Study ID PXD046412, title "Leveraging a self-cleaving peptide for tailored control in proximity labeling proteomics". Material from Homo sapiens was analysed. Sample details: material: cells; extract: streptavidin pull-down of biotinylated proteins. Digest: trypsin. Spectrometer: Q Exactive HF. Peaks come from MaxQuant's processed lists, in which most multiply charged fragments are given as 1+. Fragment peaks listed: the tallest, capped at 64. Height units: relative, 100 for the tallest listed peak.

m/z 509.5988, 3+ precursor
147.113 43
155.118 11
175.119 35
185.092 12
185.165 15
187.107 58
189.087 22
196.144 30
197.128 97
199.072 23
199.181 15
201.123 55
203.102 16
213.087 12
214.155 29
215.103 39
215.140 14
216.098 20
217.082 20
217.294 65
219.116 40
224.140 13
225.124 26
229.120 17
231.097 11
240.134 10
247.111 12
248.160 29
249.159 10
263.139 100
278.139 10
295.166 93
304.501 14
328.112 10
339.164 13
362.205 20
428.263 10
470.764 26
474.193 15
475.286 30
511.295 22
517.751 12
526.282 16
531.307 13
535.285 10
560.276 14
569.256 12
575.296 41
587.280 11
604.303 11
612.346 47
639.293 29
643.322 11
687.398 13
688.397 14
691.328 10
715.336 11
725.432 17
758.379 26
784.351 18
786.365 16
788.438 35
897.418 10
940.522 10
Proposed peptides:
1. QLDTETNLHLNTK (prob. 0.99)
Monoisotopic mass: 1525.7736 Da; Cleavages seen: 9 of 12; Protein match: Nucleoprotein TPR (TPR, P12270); Location: 879-891; Neutral mass: 1525.775 Da; Order not fixed by the main ion series: Q1-L2, D3-T4, T6-N7
Labelled peaks: {"y(1)": 147.11, "a(2)": 214.16, "b(2)-H2O": 224.14, "b(2)-NH3": 225.12, "y(2)": 248.16, "b(3)-H2O": 339.16, "y(3)": 362.21, "y(8)²⁺": 470.76, "y(4)": 475.29, "b(9)-H2O²⁺": 517.75, "y(9)-H2O²⁺": 526.28, "y(9)²⁺": 535.29, "b(5)-H2O": 569.26, "y(5)": 612.35, "y(11)²⁺": 643.32, "y(6)": 725.43, "b(7)-H2O": 784.35, "y(8)": 940.52}